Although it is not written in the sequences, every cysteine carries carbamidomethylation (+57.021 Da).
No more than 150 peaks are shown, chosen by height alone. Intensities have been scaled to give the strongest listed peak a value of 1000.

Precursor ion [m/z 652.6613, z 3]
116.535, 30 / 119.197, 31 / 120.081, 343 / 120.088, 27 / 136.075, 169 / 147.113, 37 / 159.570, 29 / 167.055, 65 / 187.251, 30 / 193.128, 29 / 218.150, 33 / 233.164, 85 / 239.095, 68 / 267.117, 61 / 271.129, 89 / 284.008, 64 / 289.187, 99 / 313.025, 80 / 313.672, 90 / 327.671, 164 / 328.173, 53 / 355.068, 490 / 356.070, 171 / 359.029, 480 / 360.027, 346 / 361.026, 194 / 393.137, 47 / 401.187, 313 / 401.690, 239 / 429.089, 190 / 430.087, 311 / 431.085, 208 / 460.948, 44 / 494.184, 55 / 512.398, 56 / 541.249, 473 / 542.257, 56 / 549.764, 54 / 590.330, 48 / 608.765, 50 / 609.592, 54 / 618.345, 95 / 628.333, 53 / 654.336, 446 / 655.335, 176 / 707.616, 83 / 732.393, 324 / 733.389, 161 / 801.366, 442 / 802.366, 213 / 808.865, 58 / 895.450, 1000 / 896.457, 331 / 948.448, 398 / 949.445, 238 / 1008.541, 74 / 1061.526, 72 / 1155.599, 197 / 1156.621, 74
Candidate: HFQQIM[Oxidation]FIYNDTIAAK
Assignment confidence: 99%
Other contenders: none
Modifications: oxidation on M6; Formula: C90H134N22O25S; Precursor mass error: +0.5 ppm; Explained intensity: 62%; Residues whose order the peaks leave open: H1-Q4, D11-I13
What each peak is:
- 147.113: y1
- 218.150: y2
- 289.187: y3
- 618.345: y6
- 732.393: y7
- 895.450: y8
- 1008.541: y9
- 1155.599: y10
- 541.249: b4
- 271.129: b4++
- 654.336: b5
- 327.671: b5++
- 801.366: b6
- 401.187: b6++
- 948.448: b7
- 1061.526: b8
- 193.128: y4-NH3++
- 494.184: YNDT internal
- 120.081: immonium F
- 136.075: immonium Y
- 328.173: b5++ isotope
- 401.690: b6++ isotope
- 542.257: b4 isotope
- 655.335: b5 isotope
- 802.366: b6 isotope
- 896.457: y8 isotope
- 949.445: b7 isotope

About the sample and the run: The material is from Homo sapiens. The enzyme used for digestion was trypsin. Fragmented by HCD.